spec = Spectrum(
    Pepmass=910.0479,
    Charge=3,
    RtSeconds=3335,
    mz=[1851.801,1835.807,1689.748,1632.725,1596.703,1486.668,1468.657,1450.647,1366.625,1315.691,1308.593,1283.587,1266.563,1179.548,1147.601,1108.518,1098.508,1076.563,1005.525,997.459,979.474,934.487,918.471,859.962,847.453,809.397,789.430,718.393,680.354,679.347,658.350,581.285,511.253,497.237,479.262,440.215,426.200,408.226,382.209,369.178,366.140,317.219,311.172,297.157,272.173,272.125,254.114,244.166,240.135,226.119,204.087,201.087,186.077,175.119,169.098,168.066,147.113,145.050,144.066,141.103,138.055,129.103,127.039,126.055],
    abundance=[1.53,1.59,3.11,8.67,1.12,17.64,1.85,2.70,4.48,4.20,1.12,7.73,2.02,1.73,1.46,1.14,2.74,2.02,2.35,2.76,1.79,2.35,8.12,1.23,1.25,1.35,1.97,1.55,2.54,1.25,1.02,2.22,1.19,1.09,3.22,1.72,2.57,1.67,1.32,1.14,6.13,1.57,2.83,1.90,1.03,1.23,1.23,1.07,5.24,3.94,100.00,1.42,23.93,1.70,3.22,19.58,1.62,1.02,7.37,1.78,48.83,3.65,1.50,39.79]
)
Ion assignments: 204.09 is HexNAc, 138.06 is HexNAc fragment, 186.08 is HexNAc-H2O, 168.07 is HexNAc-2H2O, 1486.67 is Y1, 1632.73 is Y1+Fuc, 1283.59 is Y0, 144.07 is HexNAc fragment, 366.14 is HexHexNAc, 1689.75 is Y2, 997.46 is y8, 1098.51 is y9, 680.35 is y5, 581.29 is y4, 175.12 is y1, 1835.81 is Y2+Fuc, 1851.80 is Y3, 809.40 is y6
Best match: N[Glycan:HexNAc4Hex3Fuc1]ATGMEVGWYR [90%]
Calculated mass: 2727.1103 Da
Explained intensity: 66%
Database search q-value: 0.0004
Order not fixed by the main ion series: N1-A2, G4-M5, G8-Y10

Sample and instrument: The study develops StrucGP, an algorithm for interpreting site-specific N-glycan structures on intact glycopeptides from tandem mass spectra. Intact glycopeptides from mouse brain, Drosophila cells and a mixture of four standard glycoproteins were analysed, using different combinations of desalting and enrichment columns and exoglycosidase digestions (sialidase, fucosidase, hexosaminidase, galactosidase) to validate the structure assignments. Recorded for this sample: organism: Mus musculus; material: brain; treatment: untreated; extract: MAX glycopeptide enrichment. Proteins were proteolysed with trypsin. Note that the data were acquired on Orbitrap Fusion Lumos with HCD fragmentation.